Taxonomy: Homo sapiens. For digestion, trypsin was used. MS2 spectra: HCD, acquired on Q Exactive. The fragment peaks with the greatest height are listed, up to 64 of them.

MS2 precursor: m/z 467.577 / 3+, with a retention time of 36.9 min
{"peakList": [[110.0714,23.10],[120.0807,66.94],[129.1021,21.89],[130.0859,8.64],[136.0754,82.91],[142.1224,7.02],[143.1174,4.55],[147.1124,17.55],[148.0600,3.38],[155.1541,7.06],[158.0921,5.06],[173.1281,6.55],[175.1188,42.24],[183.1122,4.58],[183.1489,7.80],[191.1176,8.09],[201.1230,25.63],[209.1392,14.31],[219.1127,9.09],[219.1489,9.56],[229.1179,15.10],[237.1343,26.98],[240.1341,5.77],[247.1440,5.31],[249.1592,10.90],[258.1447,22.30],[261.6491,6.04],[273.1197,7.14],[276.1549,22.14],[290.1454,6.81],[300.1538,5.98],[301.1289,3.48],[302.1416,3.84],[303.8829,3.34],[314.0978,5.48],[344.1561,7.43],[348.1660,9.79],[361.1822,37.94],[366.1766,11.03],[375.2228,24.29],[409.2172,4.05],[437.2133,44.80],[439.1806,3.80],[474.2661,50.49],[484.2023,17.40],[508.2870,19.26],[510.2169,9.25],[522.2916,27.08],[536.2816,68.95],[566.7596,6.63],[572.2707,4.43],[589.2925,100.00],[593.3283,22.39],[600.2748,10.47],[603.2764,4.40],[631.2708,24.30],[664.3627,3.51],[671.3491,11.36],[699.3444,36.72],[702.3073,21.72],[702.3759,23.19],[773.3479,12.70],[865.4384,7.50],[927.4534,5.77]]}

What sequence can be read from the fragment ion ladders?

In neutral form, the 3+ precursor at m/z 467.577 has a mass of 1399.709 Da.

y ions, from the C-terminus, starting at water plus a proton (19.018):
y1 175.1188: +156.1010 = R
y2 290.1454: +115.0266 = D
y3 361.1822: +71.0368 = A
y4 474.2661: +113.0839 = L/I
y5 589.2925: +115.0264 = D
y6 702.3759: +113.0834 = L/I
y7 865.4384: +163.0625 = Y
Mass difference, last y ion to MH+: 535.28 = a gap of unknown composition

b series (read from the N-terminus; start 1.007, a proton):
b2 237.1343: +236.1270 = a gap that could be H + V
b3 366.1766: +129.0423 = E
b4 437.2133: +71.0367 = A
b5 536.2816: +99.0683 = V
b6 699.3444: +163.0628 = Y
b8 927.4534: +228.1090 = a gap that could be D + L/I, or E + V, or M + P

Combined: (236.1270 Da)EAVYLDLADR. These steps give only the mass of each gap. L is written for L/I.

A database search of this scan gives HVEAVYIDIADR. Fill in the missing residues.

236.1270: HV, 236.127 by calculation
Its calculated mass is 1399.710 Da, and the precursor gives 1399.709.

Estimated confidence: 0.99
Marked peaks:
y5	589.29
imm Y	136.08
b5	536.28
y4	474.27
b4	437.21
y1	175.12
y3	361.18
b6	699.34
b2	237.13
internal-VE-CO	201.12
y6	702.38
imm H	110.07
a5	508.29
internal-VE	229.12
a2	209.14
a6	671.35
b3	366.18
b3-H2O	348.17
b4 2+	219.11
y7	865.44
y3-NH3	344.16
y2-NH3	273.12
y2	290.15
internal-VEA	300.15
b8	927.45
y1-NH3	158.09
y5-NH3	572.27
a4	409.22